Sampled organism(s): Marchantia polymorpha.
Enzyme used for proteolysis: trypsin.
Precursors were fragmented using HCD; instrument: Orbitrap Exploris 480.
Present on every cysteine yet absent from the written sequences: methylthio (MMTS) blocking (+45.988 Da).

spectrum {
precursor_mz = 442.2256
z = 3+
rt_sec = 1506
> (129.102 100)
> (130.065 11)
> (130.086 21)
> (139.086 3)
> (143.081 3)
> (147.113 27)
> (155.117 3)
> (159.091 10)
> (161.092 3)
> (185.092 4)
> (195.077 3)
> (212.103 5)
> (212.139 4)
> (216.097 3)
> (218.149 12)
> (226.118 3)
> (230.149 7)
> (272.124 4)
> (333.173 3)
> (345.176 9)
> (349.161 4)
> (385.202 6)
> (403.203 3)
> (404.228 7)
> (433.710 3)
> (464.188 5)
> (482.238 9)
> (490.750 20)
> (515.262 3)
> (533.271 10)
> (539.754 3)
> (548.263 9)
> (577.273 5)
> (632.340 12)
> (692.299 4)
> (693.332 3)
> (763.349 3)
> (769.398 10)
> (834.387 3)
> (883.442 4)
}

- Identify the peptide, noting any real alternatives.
  TKDPNHVEWAK
Conf.: confident, 99%

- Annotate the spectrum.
  129.102: y1-H2O, 130.086: y1-NH3, 147.113: y1, 159.091: imm. W, 212.103: internal-PN, 212.139: b2-H2O, 218.149: y2, 230.149: b2, 345.176: b3, 349.161: internal-PNH, 385.202: y6^2+, 404.228: y3, 433.710: y7-NH3^2+, 464.188: internal-DPNH, 482.238: y8-NH3^2+, 490.750: y8^2+, 515.262: y4-H2O, 533.271: y4, 539.754: y9-NH3^2+, 548.263: y9^2+, 577.273: internal-PNHVE, 632.340: y5, 693.332: b6, 763.349: internal-PNHVEW, 769.398: y6, 883.442: y7

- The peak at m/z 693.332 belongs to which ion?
  The ion b6 accounts for m/z 693.332: the first 6 residues (TKDPNH), charge 1+.

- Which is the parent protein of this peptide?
  C-CAP/cofactor C-like domain-containing protein (AXG93_613s1030, A0A176VNS2), residues 200 to 210.